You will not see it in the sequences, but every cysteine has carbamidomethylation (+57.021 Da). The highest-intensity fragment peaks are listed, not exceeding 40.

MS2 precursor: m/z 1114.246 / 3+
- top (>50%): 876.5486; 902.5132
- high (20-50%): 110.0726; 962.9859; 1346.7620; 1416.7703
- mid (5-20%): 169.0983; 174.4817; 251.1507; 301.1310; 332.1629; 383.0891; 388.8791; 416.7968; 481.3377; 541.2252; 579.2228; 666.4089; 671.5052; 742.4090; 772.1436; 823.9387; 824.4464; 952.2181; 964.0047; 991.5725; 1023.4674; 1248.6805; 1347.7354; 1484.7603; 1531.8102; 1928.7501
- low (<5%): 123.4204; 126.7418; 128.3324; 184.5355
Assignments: {"y6+": 666.4089, "y8+": 876.5486, "y9+": 991.5725, "y12+": 1248.6805, "y14+": 1416.7703, "y15+": 1531.8102, "b7+": 902.5132, "b11+": 1346.7620, "b12++": 742.4090, "b13++": 823.9387, "b15++": 962.9859, "PA internal": 169.0983, "LH internal": 251.1507, "HY internal": 301.1310, "PAY internal": 332.1629, "PAGAED internal": 541.2252, "HYYD internal": 579.2228, "imm. H": 110.0726, "b13++ isotope": 824.4464}
Proposed peptides:
  KFILREDPAYLHYYDPAGAEDPLGAIHLR, strong, 90%
Molecular formula: C155H230N40O43
Share of listed intensity explained: 77%
Bonds covered: 10 of 28
Protein's organism: Homo sapiens
Observed mass: 3339.716 Da
Residues the ladder does not order: K1-D7, P8-L11, P16-A17, G18-E20, P22-L23, G24-R29

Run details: Taxonomy: Homo sapiens. Protein digestion was performed with trypsin. Precursor fragmentation: HCD.